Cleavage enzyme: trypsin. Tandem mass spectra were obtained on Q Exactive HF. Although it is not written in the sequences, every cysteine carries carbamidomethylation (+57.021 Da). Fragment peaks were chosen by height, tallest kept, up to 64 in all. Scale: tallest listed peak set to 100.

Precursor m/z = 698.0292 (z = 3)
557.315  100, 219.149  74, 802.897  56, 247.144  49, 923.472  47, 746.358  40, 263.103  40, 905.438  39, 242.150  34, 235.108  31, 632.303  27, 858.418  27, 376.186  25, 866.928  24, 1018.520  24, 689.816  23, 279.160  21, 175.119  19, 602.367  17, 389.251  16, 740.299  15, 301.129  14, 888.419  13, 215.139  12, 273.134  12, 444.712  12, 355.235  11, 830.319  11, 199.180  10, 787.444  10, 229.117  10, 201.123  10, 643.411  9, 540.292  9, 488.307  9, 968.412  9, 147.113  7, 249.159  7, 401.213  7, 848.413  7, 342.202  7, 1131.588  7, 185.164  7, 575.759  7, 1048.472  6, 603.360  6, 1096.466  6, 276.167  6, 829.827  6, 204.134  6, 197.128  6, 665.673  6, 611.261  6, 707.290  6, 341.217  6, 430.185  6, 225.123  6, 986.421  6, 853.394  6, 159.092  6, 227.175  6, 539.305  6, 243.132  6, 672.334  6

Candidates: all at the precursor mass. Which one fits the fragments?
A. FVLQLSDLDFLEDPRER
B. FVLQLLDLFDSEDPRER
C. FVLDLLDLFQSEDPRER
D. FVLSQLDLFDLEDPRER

B, i.e. FVLQLLDLFDSEDPRER. The counts of b and y ions that match are 9 for A, 13 for B, 9 for C and 7 for D.

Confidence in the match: 0.99
What each peak is:
175.119  y1
199.180  int(LL-CO)
201.123  int(LD-CO)
219.149  a2
227.175  int(LL)
229.117  int(LD)
235.108  int(FD-CO)
242.150  int(LQ)
247.144  b2
263.103  int(FD)
279.160  y4++
341.217  int(VLQ)
342.202  int(LLD)
355.235  int(LQL)
376.186  int(DLF)
444.712  y7++
539.305  y4-H2O
540.292  y4-NH3
557.315  y4
575.759  y9++
632.303  y10++
689.816  y11++
746.358  y12++
802.897  y13++
858.418  y14-NH3++
866.928  y14++
888.419  y7
923.472  y15++
986.421  y8-NH3